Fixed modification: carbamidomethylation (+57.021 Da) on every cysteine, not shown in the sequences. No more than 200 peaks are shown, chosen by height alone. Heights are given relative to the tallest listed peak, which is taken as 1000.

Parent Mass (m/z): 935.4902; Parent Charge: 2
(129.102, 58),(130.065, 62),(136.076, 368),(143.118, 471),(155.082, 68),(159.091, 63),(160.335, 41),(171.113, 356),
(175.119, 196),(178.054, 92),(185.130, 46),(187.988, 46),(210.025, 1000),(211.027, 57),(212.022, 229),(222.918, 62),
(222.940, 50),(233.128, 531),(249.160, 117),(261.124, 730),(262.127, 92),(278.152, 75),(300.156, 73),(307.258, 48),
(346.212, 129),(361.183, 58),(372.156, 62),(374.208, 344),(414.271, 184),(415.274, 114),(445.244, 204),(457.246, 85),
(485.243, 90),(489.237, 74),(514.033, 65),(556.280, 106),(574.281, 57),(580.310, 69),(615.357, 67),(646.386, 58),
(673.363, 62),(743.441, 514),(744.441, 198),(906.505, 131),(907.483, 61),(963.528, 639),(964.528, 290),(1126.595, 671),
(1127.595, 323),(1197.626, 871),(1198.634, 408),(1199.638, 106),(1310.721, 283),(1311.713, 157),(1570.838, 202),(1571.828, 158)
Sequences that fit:
  AVEPYIAYGYPSLATVR: 99%
PTMs: none | Calculated mass: 1868.9672 Da | Mass error: -0.7 ppm | Intensity explained: 71% | Cleavages seen: 10 of 16 | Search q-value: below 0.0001 | From protein: 60S ribosomal protein L7, putative (LtaPh_2601621, A0A640KII0) | Protein positions: 127-143 | Species: Leishmania tarentolae | Observed mass: 1868.966 Da | Order not fixed by the main ion series: A1-V2, P4-Y5, S12-V16
Fragment annotation: 136.076 is Y immonium; 143.118 is a2; 171.113 is b2; 175.119 is y1; 185.130 is int. IA; 233.128 is int. PY-CO; 261.124 is int. PY; 262.127 is int. PY 13C; 300.156 is b3; 374.208 is int. PYI; 445.244 is y8-NH3²⁺; 489.237 is int. VEPY; 646.386 is y6; 743.441 is y7; 744.441 is y7 13C; 906.505 is y8; 963.528 is y9; 964.528 is y9 13C; 1126.595 is y10; 1127.595 is y10 13C; 1197.626 is y11; 1198.634 is y11 13C; 1199.638 is y11 13C2; 1310.721 is y12; 1311.713 is y12 13C; 1570.838 is y14

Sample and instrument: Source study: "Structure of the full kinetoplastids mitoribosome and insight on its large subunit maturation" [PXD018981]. Species listed for the study: Leishmania tarentolae and Trypanosoma cruzi cruzi. Enzyme used for proteolysis: trypsin. Instrument for these spectra: Q Exactive.